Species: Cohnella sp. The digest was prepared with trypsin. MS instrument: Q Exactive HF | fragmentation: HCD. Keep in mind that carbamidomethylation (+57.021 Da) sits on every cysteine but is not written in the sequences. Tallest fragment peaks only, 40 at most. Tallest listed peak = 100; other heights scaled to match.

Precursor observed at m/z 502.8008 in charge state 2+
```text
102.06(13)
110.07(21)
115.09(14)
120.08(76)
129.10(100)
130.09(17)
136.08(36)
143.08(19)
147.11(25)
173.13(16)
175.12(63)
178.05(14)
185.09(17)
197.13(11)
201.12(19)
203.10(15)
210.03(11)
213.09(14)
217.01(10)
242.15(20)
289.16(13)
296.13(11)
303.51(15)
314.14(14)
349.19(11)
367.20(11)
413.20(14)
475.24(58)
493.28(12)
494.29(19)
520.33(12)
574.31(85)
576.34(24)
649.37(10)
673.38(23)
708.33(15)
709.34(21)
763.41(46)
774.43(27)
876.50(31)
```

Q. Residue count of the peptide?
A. 8 residues long.

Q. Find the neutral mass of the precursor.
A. 1003.587 Da = 2 × (m/z − 1.00728).

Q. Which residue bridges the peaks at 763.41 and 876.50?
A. The separation is 113.09, consistent with leucine or isoleucine (L/I) at residue mass 113.08.

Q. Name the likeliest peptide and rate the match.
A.
- KLNEVVFR | 0.99

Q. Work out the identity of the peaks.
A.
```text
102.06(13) immonium E
110.07(21) ?
115.09(14) ?
120.08(76) immonium F
129.10(100) ?
130.09(17) ?
136.08(36) ?
143.08(19) ?
147.11(25) ?
173.13(16) ?
175.12(63) y1
178.05(14) ?
185.09(17) ?
197.13(11) ?
201.12(19) ?
203.10(15) ?
210.03(11) ?
213.09(14) ?
217.01(10) ?
242.15(20) ?
289.16(13) ?
296.13(11) ?
303.51(15) ?
314.14(14) ?
349.19(11) ?
367.20(11) ?
413.20(14) ?
475.24(58) ?
493.28(12) ?
494.29(19) prec-NH3(2+)
520.33(12) y4
574.31(85) ?
576.34(24) ?
649.37(10) y5
673.38(23) ?
708.33(15) ?
709.34(21) ?
763.41(46) y6
774.43(27) ?
876.50(31) y7
```